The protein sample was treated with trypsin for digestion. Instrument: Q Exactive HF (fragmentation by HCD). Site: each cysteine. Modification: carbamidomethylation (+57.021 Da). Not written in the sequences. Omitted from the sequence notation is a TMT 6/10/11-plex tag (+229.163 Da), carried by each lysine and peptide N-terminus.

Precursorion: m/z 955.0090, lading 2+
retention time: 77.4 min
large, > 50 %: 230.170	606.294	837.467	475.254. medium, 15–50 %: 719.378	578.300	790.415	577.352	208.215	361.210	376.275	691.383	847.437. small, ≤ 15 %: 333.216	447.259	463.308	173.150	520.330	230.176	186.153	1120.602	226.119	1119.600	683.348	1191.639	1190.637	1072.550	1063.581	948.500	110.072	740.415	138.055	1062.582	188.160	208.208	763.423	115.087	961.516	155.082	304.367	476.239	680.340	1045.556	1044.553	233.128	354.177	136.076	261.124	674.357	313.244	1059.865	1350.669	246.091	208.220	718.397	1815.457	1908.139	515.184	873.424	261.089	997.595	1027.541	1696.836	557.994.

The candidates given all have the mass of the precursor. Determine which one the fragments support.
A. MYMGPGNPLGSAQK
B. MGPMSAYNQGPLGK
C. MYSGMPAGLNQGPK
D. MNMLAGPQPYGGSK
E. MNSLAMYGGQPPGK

It is D, MNMLAGPQPYGGSK.

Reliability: 99%
Peak labels: 136.076 -> Imm-Y, 155.082 -> GP internal, 226.119 -> PQ internal, 230.170 -> intact tag, 233.128 -> PY-CO internal, 246.091 -> NM internal, 261.124 -> PY internal, 333.216 -> a1, 354.177 -> AGPQ internal, 361.210 -> b1, 376.275 -> y1, 447.259 -> a2, 463.308 -> y2, 475.254 -> b2, 520.330 -> y3, 577.352 -> y4, 578.300 -> a3, 606.294 -> b3, 691.383 -> a4, 719.378 -> b4, 740.415 -> y5, 790.415 -> b5, 837.467 -> y6, 847.437 -> b6, 948.500 -> y7-NH3, 1044.553 -> a8, 1045.556 -> y8-NH3, 1062.582 -> y8, 1063.581 -> y8+i, 1072.550 -> b8, 1119.600 -> y9, 1120.602 -> y9+i, 1190.637 -> y10, 1191.639 -> y10+i